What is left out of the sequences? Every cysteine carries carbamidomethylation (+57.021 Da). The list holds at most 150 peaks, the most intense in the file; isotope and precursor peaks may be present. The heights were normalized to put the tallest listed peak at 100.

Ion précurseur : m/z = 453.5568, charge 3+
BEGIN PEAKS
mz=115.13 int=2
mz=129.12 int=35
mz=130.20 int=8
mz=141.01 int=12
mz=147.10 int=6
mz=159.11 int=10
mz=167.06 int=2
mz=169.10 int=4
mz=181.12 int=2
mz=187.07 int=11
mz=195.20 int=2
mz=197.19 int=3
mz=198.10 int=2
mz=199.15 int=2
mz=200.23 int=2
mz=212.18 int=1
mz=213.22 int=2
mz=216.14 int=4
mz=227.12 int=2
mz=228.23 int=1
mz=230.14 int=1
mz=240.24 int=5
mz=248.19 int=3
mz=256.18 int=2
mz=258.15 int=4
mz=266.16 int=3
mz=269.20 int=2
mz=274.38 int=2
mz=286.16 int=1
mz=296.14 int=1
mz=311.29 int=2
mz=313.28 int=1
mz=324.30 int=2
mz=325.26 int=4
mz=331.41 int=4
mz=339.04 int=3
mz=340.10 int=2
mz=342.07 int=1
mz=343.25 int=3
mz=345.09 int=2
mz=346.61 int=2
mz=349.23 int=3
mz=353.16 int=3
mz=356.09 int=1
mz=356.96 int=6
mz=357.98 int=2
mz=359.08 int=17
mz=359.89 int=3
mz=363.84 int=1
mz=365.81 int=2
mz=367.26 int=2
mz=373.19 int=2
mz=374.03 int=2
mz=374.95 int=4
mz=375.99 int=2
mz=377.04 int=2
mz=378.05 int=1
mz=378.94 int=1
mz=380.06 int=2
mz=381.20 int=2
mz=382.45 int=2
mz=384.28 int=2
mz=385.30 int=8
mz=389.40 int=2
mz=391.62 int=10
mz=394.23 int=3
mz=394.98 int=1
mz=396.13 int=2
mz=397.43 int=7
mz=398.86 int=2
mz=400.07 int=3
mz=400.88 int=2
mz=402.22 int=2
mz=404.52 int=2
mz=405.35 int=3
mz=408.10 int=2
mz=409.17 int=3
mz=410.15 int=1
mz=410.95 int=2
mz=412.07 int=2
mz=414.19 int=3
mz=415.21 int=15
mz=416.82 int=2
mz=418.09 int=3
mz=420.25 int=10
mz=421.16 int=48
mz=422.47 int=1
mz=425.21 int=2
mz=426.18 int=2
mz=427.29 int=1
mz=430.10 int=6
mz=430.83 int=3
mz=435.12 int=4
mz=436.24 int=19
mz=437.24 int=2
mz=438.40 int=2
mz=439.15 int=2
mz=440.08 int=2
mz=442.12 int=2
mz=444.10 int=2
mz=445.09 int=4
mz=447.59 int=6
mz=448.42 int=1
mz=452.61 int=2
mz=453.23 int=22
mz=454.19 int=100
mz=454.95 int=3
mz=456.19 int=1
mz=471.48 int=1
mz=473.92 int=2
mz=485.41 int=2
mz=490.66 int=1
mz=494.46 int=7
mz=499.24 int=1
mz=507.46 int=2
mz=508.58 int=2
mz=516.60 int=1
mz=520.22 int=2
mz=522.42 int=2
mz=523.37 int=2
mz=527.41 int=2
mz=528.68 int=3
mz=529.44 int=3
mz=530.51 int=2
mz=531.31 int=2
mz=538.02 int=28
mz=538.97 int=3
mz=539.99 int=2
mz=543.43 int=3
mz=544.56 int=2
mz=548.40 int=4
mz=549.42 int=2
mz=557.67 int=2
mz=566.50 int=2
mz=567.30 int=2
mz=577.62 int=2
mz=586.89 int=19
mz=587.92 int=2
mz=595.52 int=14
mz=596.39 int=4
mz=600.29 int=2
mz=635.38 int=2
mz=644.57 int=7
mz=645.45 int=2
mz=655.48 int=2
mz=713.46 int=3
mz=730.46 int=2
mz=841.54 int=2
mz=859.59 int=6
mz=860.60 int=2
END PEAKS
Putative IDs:
- ADSKES(ph)LKATTK - 0.98
Calculated mass: 1357.6490 Da
Explained intensity: 38%
Bonds covered: 9 of 11
Protein match: Microtubule-associated protein 1A (MAP1A, P78559)
Neutral mass: 1357.649 Da
Order taken from the database: S3-E5
Fragment assignments: 129.12 y1-H2O, 147.10 y1, 159.11 a2, 187.07 b2, 248.19 y2, 331.41 y6^2, 349.23 y3, 359.08 y10-H3PO4^3, 391.62 y10^3, 415.21 y7^2, 420.25 y4, 421.16 parent-H3PO4^3, 447.59 parent-H2O^3, 494.46 y9-H3PO4^2, 538.02 y10-H3PO4^2, 548.40 y5, 549.42 y5 isotope, 586.89 y10^2, 595.52 y11-H3PO4^2, 644.57 y11^2, 859.59 y8-H3PO4, 860.60 y8-H3PO4 isotope

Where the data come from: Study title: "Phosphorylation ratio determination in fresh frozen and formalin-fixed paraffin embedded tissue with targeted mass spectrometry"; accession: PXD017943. Organism of origin: Homo sapiens. Sample details: material: fresh frozen brain tissue; clinical group: normal brain. MS instrument: Orbitrap Fusion Lumos. Fragment tolerance: 0.5 m/z.